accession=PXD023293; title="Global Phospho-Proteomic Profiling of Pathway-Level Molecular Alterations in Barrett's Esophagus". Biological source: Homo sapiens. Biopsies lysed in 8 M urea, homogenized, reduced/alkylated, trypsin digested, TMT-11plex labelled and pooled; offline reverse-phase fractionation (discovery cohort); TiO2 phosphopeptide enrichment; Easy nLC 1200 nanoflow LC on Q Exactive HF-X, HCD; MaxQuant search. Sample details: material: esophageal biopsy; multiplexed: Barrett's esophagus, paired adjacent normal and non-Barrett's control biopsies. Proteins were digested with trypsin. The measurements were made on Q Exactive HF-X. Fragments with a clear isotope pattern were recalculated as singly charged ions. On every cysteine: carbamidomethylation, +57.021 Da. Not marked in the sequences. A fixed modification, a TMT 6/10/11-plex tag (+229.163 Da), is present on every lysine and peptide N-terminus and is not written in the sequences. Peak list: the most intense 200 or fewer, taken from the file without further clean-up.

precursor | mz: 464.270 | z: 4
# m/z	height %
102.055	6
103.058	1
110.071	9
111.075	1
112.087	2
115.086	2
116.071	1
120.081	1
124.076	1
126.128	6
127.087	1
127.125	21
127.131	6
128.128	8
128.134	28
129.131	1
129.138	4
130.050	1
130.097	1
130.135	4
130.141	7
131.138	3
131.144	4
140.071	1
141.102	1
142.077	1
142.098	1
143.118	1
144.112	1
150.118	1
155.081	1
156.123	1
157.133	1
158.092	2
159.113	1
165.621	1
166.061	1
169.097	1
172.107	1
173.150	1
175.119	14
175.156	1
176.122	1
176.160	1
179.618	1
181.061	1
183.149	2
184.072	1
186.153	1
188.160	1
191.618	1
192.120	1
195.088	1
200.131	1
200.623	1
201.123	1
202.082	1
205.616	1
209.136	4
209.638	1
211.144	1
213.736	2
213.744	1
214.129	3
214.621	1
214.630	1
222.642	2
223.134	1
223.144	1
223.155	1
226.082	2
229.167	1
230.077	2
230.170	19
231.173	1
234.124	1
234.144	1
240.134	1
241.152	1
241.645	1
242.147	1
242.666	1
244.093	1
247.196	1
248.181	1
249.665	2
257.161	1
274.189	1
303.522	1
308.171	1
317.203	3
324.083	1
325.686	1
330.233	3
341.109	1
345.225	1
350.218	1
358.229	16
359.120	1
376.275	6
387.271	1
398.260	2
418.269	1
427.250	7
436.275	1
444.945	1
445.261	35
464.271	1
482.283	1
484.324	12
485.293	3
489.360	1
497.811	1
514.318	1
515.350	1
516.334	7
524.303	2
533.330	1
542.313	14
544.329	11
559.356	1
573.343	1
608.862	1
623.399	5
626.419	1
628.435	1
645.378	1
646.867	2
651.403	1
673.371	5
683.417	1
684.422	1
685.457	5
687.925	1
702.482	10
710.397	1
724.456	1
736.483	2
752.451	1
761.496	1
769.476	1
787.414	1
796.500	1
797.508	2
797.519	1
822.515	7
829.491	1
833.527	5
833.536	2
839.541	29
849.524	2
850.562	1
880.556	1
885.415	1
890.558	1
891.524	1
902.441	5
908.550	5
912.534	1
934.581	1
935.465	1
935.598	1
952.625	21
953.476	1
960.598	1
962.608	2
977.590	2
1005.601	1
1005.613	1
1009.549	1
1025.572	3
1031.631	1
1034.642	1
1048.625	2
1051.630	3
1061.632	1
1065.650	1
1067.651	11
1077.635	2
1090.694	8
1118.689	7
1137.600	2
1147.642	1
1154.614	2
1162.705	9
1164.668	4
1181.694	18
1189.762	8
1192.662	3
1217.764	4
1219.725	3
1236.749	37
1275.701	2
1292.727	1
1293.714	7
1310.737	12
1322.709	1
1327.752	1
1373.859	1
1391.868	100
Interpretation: QSVENDIHGLRK
How sure: 99%
Other candidates: none found
Molecular formula: C74[13C]8H138N22[15N]2O24
Theoretical neutral mass: 1853.0525 Da
Bonds covered: 9 of 11
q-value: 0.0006
Precursor neutral mass: 1853.051 Da
Order not fixed by the main ion series: G9-R11
Annotated peaks: 445.261 is b2, 839.541 is y5, 128.134 is tag reporter, 127.125 is tag reporter, 952.625 is y6, 230.170 is intact tag, 1181.694 is y8, 358.229 is b1, 1310.737 is y9, 1067.651 is y7, 544.329 is b3, 702.482 is y4, 110.071 is imm. H, 128.128 is tag reporter, 1293.714 is y9-NH3, 822.515 is y5-NH3, 516.334 is a3, 130.141 is tag reporter, 427.250 is b2-H2O, 102.055 is imm. E, 376.275 is y1, 126.128 is tag reporter, 127.131 is tag reporter, 673.371 is b4, 685.457 is y4-NH3, 902.441 is b6, 129.138 is tag reporter, 131.144 is tag reporter, 130.135 is tag reporter, 1164.668 is y8-NH3, 131.138 is tag reporter, 330.233 is a1, 646.867 is y9-H2O++, 112.087 is imm. R-NH3, 231.173 is intact tag 13C, 464.271 is prec++++, 645.378 is a4, 515.350 is y2-NH3, 341.109 is int. END-H2O, 935.598 is y6-NH3, 359.120 is int. END, 885.415 is b6-NH3, 628.435 is y3-NH3, 1292.727 is y9-H2O, 129.131 is tag reporter, 308.171 is int. IHG, 787.414 is b5, 111.075 is imm. H 13C, 103.058 is imm. E 13C